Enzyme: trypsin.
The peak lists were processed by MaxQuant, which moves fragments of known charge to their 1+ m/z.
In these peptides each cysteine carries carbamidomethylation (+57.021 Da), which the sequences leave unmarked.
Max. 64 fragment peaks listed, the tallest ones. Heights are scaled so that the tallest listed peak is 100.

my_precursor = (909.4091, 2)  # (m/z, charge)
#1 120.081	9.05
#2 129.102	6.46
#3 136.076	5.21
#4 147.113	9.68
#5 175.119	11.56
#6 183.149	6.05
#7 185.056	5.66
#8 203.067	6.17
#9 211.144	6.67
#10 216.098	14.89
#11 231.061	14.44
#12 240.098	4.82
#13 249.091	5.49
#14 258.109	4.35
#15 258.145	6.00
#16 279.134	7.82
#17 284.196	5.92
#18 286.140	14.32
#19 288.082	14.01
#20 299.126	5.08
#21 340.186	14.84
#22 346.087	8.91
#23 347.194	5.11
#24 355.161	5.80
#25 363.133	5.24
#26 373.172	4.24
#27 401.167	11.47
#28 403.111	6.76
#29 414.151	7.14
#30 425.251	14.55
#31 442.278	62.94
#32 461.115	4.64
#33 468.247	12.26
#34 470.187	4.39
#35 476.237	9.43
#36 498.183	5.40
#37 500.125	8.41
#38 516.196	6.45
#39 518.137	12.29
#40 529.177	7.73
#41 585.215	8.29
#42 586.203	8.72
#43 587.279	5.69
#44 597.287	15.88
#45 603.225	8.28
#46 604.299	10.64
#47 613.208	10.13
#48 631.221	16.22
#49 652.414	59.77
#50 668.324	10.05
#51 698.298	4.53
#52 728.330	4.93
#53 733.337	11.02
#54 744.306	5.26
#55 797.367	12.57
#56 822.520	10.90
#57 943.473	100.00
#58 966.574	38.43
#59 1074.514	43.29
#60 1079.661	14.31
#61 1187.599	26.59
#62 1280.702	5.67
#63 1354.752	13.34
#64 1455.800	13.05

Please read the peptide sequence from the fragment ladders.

A neutral mass of 1816.804 Da follows from the precursor at m/z 909.4091 with charge 2+.

y series, C-terminal end first, starting from the mass of water plus a proton (19.018):
y1 147.113: +128.095 = K
y3 347.194: +200.081 = perhaps A + E (order unknown)
y4 476.237: +129.043 = E
y5 604.299: +128.062 = Q
y6 733.337: +129.038 = E
y8 943.473: +210.136 = perhaps L/I + P (order unknown)
y9 1074.514: +131.041 = M
y10 1187.599: +113.085 = L/I
From the last y ion up to MH+: 630.21 = a gap (residues unknown)

Beginning at a proton (1.007), read the b ions from the N-terminus:
b2 231.061: +230.054 = a gap consistent with D + D
b3 346.087: +115.026 = D
b4 461.115: +115.028 = D
b5 518.137: +57.022 = G
b6 631.221: +113.084 = L/I
b7 744.306: +113.085 = L/I

From these steps alone: (230.054 Da)DDGLLM(210.136 Da)EQE(200.081 Da)K. Leu and Ile weigh the same, so both are written L.

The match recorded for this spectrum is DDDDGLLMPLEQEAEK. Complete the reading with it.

230.054: DD, 230.054 by calculation
210.136: PL, 210.137 by calculation
200.081: AE, 200.080 by calculation
Calculated mass 1816.804 Da; observed 1816.804 Da.

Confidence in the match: firm, 99%
Assignments: y1 = 147.113, y3 = 347.194, y4 = 476.237, y5 = 604.299, y6 = 733.337, y8 = 943.473, y9 = 1074.514, y10 = 1187.599, b2 = 231.061, b3 = 346.087, b4 = 461.115, b5 = 518.137, b6 = 631.221, b7 = 744.306, y1-H2O = 129.102, y2-H2O = 258.145, b5-H2O = 500.125, b6-H2O = 613.208, a2 = 203.067, a6 = 603.225, int GLL = 284.196, int DGL = 286.140, int DDG = 288.082, int PLE = 340.186, int DDGL = 401.167, int DDDG = 403.111, int PLEQ = 468.247, int PLEQE = 597.287, int PLEQEA = 668.324